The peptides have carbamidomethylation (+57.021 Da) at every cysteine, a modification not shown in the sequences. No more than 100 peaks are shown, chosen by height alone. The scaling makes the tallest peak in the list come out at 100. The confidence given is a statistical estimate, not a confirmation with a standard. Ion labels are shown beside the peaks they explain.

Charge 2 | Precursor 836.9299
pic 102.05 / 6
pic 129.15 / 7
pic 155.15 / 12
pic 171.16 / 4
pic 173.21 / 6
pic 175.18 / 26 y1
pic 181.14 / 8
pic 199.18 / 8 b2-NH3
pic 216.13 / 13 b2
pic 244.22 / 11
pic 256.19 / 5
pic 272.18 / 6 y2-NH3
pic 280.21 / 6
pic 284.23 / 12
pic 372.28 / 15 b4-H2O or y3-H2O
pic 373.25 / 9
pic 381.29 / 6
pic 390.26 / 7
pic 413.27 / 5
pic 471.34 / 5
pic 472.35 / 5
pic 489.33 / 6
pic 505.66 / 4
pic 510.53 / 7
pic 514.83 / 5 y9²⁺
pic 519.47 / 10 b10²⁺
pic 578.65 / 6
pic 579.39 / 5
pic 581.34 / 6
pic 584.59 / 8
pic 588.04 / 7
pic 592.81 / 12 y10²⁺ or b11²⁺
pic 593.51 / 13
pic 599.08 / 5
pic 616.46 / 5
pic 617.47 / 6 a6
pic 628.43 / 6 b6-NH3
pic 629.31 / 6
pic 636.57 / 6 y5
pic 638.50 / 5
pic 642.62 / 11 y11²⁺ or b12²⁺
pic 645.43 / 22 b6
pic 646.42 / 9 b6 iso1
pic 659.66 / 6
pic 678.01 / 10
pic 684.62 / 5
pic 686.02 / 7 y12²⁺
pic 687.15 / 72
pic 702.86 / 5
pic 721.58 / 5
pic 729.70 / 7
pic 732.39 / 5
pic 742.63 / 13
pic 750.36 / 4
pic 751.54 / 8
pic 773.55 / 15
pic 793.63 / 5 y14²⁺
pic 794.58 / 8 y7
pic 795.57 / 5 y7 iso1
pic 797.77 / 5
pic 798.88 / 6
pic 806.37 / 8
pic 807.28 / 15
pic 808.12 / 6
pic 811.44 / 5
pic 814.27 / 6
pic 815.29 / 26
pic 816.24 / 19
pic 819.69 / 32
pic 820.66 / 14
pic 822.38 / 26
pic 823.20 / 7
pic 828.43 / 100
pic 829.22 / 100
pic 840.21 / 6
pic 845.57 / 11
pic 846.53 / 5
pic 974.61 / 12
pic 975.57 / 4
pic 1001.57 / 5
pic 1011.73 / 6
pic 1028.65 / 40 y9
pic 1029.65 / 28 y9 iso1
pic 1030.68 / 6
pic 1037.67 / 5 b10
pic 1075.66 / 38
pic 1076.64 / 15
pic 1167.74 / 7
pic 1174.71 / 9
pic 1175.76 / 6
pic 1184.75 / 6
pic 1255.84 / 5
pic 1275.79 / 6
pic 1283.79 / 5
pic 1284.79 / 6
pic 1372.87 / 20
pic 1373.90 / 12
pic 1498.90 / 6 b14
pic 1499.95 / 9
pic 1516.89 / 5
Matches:
1. SQSSVRPHSAFVTNR	confident
Mods: none; Precursor mass error: +0.7 ppm; Matched intensity: 22%; Cleavages seen: 7 of 14; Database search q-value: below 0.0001; From protein: Enoyl-acyl carrier reductase ENR (ENR, A0A125YZR0); Protein positions: 64-78; Protein's organism: Toxoplasma gondii; Measured neutral mass: 1671.845 Da; Order not shown by the fragments: S4-R6, P7-H8, S9-A10, F11-N14

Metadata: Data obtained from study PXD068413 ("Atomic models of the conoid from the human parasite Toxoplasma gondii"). The sample derives from Toxoplasma gondii. Digestion: trypsin. Measured on Orbitrap Eclipse. Fragment m/z values are accurate only to about 0.5.